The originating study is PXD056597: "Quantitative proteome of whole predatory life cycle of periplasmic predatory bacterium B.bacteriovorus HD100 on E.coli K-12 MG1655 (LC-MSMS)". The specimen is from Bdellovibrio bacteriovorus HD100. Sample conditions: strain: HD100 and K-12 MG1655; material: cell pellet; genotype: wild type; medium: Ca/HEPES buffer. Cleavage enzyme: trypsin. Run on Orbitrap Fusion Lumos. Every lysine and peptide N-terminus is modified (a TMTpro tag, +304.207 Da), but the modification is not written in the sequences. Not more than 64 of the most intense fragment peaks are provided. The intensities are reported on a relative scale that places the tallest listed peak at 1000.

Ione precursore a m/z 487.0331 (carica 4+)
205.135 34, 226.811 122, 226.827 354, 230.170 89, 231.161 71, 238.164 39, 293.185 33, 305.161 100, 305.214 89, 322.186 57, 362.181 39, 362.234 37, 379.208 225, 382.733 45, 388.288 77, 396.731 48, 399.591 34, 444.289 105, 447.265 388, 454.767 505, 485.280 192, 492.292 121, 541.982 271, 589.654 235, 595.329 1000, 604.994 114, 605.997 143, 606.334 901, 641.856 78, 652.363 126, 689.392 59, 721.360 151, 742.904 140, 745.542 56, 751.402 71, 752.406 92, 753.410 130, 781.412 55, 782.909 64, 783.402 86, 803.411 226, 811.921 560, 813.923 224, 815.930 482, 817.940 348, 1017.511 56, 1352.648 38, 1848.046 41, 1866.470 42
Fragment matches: 322.186 -> y2, 379.208 -> y3, 492.292 -> y4, 606.334 -> y5, 721.360 -> y6, 641.856 -> y8^2, 742.904 -> y10^2, 231.161 -> b1^2, 396.731 -> b4^2, 447.265 -> b6^3, 485.280 -> b7^3, 541.982 -> b9^3, 305.161 -> y2-NH3, 362.181 -> y3-NH3, 305.214 -> whole tag
Shortlist:
- RTTEKDNLGFR (0.99)
Elemental formula: C72[13C]14H143N21[15N]4O25; Mass error: -0.3 ppm; Cleavages seen: 8 of 10; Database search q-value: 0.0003; Taxon: Bdellovibrio bacteriovorus; Observed mass: 1944.103 Da